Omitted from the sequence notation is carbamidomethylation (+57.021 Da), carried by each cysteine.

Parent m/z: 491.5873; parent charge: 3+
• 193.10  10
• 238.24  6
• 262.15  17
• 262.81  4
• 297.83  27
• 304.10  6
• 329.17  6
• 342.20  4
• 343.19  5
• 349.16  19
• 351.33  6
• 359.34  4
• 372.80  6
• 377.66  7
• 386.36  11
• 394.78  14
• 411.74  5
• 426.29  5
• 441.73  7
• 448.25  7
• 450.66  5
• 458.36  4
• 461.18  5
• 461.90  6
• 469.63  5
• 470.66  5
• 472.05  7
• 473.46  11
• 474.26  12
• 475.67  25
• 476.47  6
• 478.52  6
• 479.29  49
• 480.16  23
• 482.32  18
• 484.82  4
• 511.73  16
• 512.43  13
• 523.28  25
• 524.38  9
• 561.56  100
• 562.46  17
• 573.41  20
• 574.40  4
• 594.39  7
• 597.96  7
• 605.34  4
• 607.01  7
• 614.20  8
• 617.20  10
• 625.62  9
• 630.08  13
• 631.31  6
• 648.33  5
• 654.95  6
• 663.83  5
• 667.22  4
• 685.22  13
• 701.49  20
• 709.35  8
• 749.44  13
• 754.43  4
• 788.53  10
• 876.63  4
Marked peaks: 359.34 is y3 +LVK, 458.36 is y4 +V, 573.41 is y5 +D, 701.49 is y6 +Q, 351.33 is y6 2+, 788.53 is y7 +S, 394.78 is y7 2+, 607.01 is y11 2+, 685.22 is b6, 663.83 is b12 2+, 574.40 is y5 isotope
Match: MEHSSLSQDVLVK (confident, 99%)
PTMs: none
Chemical formula: C62H105N17O22S
Monoisotopic mass: 1471.7341 Da
Precursor error: +4.1 ppm
Explained intensity: 15%
Species: Saccharomyces cerevisiae
Observed mass: 1471.740 Da
Order not fixed by the main ion series: M1-E2, H3-L6, L11-V12

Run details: Source organism: Saccharomyces cerevisiae. Recorded for this sample: run type: fraction series; material: mother cells; time: one synchronized cell cycle from virgin G1 cells; fraction: 8. Proteolysis was carried out with trypsin. Acquired on LTQ Orbitrap. Fragment masses are of low resolution, good to about 0.5 m/z.